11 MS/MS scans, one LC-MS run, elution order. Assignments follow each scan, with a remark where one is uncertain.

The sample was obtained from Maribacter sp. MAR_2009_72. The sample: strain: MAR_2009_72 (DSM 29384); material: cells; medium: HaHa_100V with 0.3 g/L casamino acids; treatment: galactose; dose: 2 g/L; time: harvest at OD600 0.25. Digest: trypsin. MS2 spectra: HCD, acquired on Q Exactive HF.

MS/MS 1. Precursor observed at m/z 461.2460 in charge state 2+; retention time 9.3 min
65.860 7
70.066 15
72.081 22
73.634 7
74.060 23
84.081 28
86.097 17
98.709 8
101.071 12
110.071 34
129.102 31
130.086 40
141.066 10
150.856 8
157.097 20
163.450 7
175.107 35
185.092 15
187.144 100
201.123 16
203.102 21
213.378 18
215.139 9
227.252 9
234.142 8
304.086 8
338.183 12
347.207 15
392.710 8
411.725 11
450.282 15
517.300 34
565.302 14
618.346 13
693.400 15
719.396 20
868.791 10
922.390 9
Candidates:
1. TTTTPATTK | favoured, 70%
Measured neutral mass: 920.477 Da
What each peak is: Imm-P at 70.066 | a1 at 74.060 | Imm-K-NH3 at 84.081 | y1-H2O at 129.102 | y1-NH3 at 130.086 | a2 at 175.107 | b2-H2O at 185.092 | b2 at 203.102 | y5 at 517.300 | y6 at 618.346 | y7 at 719.396

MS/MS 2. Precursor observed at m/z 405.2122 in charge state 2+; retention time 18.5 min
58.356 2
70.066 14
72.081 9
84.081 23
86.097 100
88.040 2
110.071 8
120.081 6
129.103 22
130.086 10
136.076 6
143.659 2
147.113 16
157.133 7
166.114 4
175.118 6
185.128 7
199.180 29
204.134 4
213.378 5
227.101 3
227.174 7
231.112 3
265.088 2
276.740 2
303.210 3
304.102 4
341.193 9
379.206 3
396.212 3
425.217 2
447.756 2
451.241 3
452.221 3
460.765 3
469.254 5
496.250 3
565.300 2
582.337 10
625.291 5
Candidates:
1. IAEAYSR | uncertain, 60%
Measured neutral mass: 808.410 Da
What each peak is: Imm-L/I at 86.097 | Imm-Y at 136.076 | a2 at 157.133 | y1 at 175.118 | b2 at 185.128 | y3 at 425.217 | y4 at 496.250 | y5 at 625.291

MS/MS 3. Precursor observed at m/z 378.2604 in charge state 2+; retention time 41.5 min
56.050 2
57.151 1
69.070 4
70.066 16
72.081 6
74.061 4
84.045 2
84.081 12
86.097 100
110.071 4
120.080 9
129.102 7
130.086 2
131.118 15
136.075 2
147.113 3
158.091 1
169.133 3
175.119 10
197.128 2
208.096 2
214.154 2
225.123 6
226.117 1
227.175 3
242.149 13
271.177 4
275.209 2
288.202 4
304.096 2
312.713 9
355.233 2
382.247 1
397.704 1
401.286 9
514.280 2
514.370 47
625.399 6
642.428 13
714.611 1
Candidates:
1. GAILLIR | uncertain, 55%
Measured neutral mass: 754.506 Da
What each peak is: Imm-L/I at 86.097 | y1-NH3 at 158.091 | y1 at 175.119 | a3 at 214.154 | internal IL at 227.175 | b3 at 242.149 | y2-NH3 at 271.177 | y2 at 288.202 | b4 at 355.233 | y3 at 401.286 | y4 at 514.370

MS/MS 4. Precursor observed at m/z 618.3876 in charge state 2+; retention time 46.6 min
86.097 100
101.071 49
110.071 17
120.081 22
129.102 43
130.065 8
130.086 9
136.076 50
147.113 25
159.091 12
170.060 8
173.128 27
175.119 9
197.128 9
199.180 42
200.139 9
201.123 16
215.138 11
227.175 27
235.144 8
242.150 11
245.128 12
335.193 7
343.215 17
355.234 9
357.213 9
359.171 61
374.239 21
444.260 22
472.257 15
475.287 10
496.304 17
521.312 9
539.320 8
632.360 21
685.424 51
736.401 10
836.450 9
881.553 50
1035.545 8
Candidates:
1. ILQPVPITNIK | probable, 90%
Modified residues: none
Share of listed intensity explained: 59%
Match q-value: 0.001
Measured neutral mass: 1234.761 Da
What each peak is: Imm-L/I at 86.097 | Imm-Q at 101.071 | y1-H2O at 129.102 | y1-NH3 at 130.086 | y1 at 147.113 | internal PV at 197.128 | a2 at 199.180 | internal IT at 215.138 | b2 at 227.175 | internal LQ at 242.150 | y6²⁺ at 343.215 | b3 at 355.234 | y3-NH3 at 357.213 | y3 at 374.239 | y4 at 475.287 | y9-H2O²⁺ at 496.304 | internal PITNI at 539.320 | y6 at 685.424 | y8 at 881.553

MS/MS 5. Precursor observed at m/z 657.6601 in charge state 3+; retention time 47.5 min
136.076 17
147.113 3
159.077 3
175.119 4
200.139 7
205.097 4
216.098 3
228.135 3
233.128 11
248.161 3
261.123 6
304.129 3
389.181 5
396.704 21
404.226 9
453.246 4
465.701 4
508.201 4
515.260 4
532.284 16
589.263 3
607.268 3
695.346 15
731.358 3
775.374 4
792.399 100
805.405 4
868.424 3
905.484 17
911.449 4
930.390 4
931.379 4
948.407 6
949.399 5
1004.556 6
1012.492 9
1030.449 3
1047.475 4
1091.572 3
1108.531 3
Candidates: no peptide assigned
Measured neutral mass: 1969.958 Da

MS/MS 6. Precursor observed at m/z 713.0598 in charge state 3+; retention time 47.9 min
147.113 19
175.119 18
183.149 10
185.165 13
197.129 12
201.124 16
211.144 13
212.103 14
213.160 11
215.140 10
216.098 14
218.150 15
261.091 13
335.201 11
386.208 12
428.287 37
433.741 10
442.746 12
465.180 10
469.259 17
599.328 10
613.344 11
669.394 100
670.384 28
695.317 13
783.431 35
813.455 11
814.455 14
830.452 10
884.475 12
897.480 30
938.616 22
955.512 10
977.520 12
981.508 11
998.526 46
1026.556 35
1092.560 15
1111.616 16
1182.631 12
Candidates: no peptide assigned
Measured neutral mass: 2136.158 Da

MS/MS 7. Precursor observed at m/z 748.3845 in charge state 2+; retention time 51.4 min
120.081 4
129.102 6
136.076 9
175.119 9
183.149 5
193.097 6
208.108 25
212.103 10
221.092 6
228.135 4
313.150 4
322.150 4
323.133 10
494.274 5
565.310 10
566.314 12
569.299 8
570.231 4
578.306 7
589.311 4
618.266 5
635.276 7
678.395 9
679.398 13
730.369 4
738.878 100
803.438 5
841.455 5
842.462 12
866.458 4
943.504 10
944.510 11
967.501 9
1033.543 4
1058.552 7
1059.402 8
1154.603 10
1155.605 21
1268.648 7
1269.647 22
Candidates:
1. LDYAMVANSLKDR | favoured, 70%
Measured neutral mass: 1494.754 Da
What each peak is: Imm-Y at 136.076 | y1 at 175.119 | y7 at 803.438 | y9 at 1033.543

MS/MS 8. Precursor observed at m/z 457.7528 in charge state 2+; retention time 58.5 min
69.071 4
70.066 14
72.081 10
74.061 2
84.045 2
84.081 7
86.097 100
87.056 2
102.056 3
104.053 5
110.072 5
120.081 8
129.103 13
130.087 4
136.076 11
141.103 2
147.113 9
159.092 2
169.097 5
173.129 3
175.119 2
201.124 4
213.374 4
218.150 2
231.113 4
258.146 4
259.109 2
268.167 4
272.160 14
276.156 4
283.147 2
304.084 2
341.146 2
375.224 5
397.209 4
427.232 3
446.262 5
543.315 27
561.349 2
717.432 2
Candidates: unidentified
Measured neutral mass: 913.491 Da

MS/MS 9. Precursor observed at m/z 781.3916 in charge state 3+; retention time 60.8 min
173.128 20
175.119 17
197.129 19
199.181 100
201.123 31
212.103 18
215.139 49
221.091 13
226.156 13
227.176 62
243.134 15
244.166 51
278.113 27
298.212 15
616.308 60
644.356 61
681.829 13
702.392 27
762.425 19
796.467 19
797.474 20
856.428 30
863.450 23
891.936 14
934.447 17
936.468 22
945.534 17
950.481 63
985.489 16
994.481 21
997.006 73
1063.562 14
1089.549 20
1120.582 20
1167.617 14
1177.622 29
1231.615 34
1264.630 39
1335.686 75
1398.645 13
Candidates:
1. EIIDNSGLAVHSAVQFQEAADK | outside chance, 25%
2. LTDEVTDTLTSVAKDLSEKYN | outside chance, 5%
Different peptides fit this precursor.
Measured neutral mass: 2341.153 Da
What each peak is for the first candidate: a2 at 215.139 | b2 at 243.134 | y18²⁺ at 936.468 | b19-NH3²⁺ at 997.006

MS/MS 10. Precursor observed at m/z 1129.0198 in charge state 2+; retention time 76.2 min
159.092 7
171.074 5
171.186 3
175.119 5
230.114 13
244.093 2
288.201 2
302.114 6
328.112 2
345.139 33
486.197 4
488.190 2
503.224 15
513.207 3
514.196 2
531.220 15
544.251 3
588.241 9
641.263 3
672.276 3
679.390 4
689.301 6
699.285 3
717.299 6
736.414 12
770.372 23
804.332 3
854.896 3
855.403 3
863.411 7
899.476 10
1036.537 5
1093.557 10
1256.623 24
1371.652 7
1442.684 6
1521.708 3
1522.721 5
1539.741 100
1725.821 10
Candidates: no confident match
Measured neutral mass: 2256.025 Da

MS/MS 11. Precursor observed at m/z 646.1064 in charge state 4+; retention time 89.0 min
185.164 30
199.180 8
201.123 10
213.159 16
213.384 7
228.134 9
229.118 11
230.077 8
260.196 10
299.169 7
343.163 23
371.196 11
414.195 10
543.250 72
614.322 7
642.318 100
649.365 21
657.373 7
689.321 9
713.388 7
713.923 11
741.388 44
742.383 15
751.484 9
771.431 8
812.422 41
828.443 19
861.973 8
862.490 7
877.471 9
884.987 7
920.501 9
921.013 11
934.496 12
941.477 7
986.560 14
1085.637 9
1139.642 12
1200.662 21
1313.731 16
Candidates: unassigned
Measured neutral mass: 2580.396 Da